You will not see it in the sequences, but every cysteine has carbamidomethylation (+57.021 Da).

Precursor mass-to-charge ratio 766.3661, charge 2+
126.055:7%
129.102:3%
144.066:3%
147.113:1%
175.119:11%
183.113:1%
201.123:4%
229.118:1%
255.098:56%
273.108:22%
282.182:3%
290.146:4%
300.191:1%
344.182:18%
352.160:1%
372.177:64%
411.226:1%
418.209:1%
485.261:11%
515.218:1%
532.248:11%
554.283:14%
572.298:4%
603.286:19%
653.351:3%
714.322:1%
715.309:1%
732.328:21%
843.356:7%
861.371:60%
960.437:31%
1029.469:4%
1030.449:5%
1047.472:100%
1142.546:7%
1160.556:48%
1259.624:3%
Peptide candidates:
- (+42.01)-TEVLSVEEANQDR | 99%
Elemental formula: C62H102N18O27
Calculated monoisotopic mass: 1530.7162 Da
Precursor mass error: +1.0 ppm
Protein: Probable cGMP 3',5'-cyclic phosphodiesterase subunit delta (LOC113507670, A0A7E5X1M8)
Observed mass: 1530.718 Da
Peak assignments: 144.066 b1, 175.119 y1, 183.113 internal LS-H2O, 201.123 internal LS, 229.118 internal EV, 255.098 b2-H2O, 273.108 b2, 282.182 internal VLS-H2O, 290.146 y2, 300.191 internal VLS, 344.182 a3, 372.177 b3, 418.209 y3, 485.261 b4, 515.218 y4-NH3, 532.248 y4, 554.283 b5-H2O, 572.298 b5, 603.286 y5, 653.351 b6-H2O, 714.322 y6-H2O, 732.328 y6, 843.356 y7-H2O, 861.371 y7, 960.437 y8, 1029.469 y9-H2O, 1030.449 y9-NH3, 1047.472 y9, 1142.546 y10-H2O, 1160.556 y10, 1259.624 y11

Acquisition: Organisms in this study: Spodoptera frugiperda and Trichoplusia ni. Sample details: strain: High Five; material: cells; extract: tryptic peptides, high pH reversed-phase prefractionated; method: MaxQuant Andromeda peak list, HCD FTMS. The proteins were cleaved with trypsin. These are deconvoluted peaks, so an ion of higher charge, the precursor included, can appear at its 1+ m/z.